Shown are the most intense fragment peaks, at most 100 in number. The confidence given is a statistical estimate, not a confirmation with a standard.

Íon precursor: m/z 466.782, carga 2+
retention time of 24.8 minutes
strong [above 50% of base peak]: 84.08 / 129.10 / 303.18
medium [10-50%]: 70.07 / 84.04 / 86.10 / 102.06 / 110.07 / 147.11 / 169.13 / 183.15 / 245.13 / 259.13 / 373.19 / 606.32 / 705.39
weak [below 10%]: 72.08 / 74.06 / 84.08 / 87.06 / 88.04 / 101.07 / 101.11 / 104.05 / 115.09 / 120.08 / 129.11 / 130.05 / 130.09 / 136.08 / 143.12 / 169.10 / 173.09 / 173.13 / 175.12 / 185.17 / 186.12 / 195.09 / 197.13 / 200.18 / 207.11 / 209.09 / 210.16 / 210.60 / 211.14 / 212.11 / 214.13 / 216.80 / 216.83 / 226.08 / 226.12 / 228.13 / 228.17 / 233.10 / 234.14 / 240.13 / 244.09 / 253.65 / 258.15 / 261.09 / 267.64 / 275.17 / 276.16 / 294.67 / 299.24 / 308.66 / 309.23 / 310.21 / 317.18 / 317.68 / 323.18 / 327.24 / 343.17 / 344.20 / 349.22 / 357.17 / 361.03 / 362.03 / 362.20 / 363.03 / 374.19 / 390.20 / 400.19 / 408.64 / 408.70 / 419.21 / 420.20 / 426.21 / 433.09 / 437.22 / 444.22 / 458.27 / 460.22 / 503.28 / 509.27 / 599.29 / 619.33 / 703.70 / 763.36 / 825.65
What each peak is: 147.11 = y1; 234.14 = y2; 362.20 = y3; 509.27 = y4; 606.32 = y5; 705.39 = y6; 228.17 = b2; 327.24 = b3; 129.10 = y1-H2O; 130.09 = y1-NH3; 344.20 = y3-H2O; 210.16 = b2-H2O; 211.14 = b2-NH3; 309.23 = b3-H2O; 310.21 = b3-NH3; 101.11 = a1; 200.18 = a2; 299.24 = a3; 458.27 = prec-NH3++; 373.19 = int. PFQ; 460.22 = int. PFQS; 70.07 = immonium P; 72.08 = immonium V; 84.04 = immonium Q-NH3; 84.08 = immonium K-NH3; 101.07 = immonium Q; 120.08 = immonium F
ID: KVVPFQSK
Confidence: high, 99%
Alternative assignments: none in contention
PTMs: none
Explained intensity: 42%
Bond coverage: 6 of 7
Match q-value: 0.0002
Protein: Guanine nucleotide-binding protein-like 3 (Gnl3, Q8CI11)
Position in protein: 220-227
Species: Mus musculus
Measured neutral mass: 931.549 Da

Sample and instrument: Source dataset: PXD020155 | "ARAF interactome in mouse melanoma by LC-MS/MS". This sample is of Mus musculus origin. Recorded for this sample: strain: NRAS-mutated mouse melanoma cells; material: cultured melanoma cells; medium: HAM F-12 with 10% fetal bovine serum; extract: anti-ARAF immunoprecipitation, on-bead tryptic digest. Protease for the digest: trypsin. The measurements used Q Exactive HF-X as the mass spectrometer and HCD for fragmentation.